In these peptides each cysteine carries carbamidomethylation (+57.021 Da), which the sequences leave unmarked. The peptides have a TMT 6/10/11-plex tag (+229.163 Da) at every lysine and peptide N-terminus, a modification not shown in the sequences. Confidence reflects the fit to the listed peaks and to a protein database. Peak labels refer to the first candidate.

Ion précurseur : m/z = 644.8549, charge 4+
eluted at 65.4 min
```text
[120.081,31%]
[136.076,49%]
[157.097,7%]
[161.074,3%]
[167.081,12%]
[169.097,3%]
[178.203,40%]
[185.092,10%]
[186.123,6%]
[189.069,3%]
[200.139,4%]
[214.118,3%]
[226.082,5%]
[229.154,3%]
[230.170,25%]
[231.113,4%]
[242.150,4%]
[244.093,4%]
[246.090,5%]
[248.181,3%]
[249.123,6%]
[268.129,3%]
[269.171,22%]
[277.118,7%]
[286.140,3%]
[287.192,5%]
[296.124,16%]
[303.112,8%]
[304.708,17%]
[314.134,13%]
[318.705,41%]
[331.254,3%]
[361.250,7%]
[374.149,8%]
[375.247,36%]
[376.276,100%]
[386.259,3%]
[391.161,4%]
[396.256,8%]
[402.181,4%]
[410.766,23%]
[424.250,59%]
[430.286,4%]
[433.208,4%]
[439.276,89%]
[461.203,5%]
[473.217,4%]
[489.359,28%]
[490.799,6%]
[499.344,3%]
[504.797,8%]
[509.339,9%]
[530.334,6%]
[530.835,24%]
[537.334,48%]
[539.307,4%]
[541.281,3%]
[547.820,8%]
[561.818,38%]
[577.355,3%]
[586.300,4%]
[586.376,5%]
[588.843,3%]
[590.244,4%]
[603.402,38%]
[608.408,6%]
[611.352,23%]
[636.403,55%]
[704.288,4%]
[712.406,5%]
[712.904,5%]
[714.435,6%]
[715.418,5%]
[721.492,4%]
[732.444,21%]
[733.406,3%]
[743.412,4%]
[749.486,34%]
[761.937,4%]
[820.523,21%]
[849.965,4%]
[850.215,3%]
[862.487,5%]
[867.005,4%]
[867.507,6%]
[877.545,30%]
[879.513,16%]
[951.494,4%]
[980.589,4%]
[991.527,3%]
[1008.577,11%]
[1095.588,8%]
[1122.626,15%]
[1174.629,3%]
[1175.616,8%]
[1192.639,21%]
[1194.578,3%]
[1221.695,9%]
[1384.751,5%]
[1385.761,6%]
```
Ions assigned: 376.276 = y1 +K; 489.359 = y2 +I; 603.402 = y3 +N; 732.444 = y4 +E; 879.513 = y5 +F; 1095.588 = y7 +SE; 1192.639 = y8 +P; 287.192 = b1 +G; 424.250 = b2 +H; 537.334 = b3 +I; 269.171 = b3 2+; 636.403 = b4 +V; 318.705 = b4 2+; 749.486 = b5 +L; 375.247 = b5 2+; 820.523 = b6 +A; 410.766 = b6 2+; 877.545 = b7 +G; 439.276 = b7 2+; 1008.577 = b8 +M; 504.797 = b8 2+; 1122.626 = b9 +N; 561.818 = b9 2+; 1221.695 = b10 +V; 611.352 = b10 2+; 1384.751 = b11 +Y; 586.376 = y3-NH3; 714.435 = y4-H2O; 715.418 = y4-NH3; 862.487 = y5-NH3; 991.527 = y6-NH3; 1174.629 = y8-H2O; 1175.616 = y8-NH3; 396.256 = a2; 509.339 = a3; 608.408 = a4; 721.492 = a5; 980.589 = a8; 157.097 = int PS-CO; 161.074 = int GM-CO; 167.081 = int PS-H2O; 185.092 = int PS; 186.123 = int NV-CO; 189.069 = int GM; 214.118 = int NV; 226.082 = int EN-H2O; 242.150 = int LAG; 244.093 = int EN; 246.090 = int MN; 249.123 = int EF-CO; 277.118 = int EF; 296.124 = int PSE-H2O; 303.112 = int GMN; 314.134 = int PSE; 374.149 = int AGMN; 391.161 = int FEN; 402.181 = int GMNV; 461.203 = int PSEF; 590.244 = int PSEFE; 704.288 = int PSEFEN; 120.081 = F immonium; 136.076 = Y immonium; 230.170 = cleaved tag; 1385.761 = b11 13C
ID: GHIVLAGMNVYPSEFENIK (99%)
Modifications: only the fixed ones | Elemental formula: C112[13C]8H188N26[15N]2O32S | Monoisotopic mass: 2575.3874 Da | Precursor error: +1.2 ppm | Cleavages seen: 17 of 18 | Protein match: Protein disulfide-isomerase A5 (Pdia5, Q921X9) | Species: Mus musculus | Neutral mass: 2575.390 Da | Residues whose order the peaks leave open: S13-E14

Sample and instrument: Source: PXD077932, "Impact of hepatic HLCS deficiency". Source species: Mus musculus. The sample: run type: fraction series; material: liver; genotype: Hlcs floxed; time: 24 h fasted; tmt mix: eGFP-injected control and iCre-injected Hlcs liver knockout; fraction: 11. The digestion used trypsin. Acquisition: HCD on Orbitrap Fusion Lumos.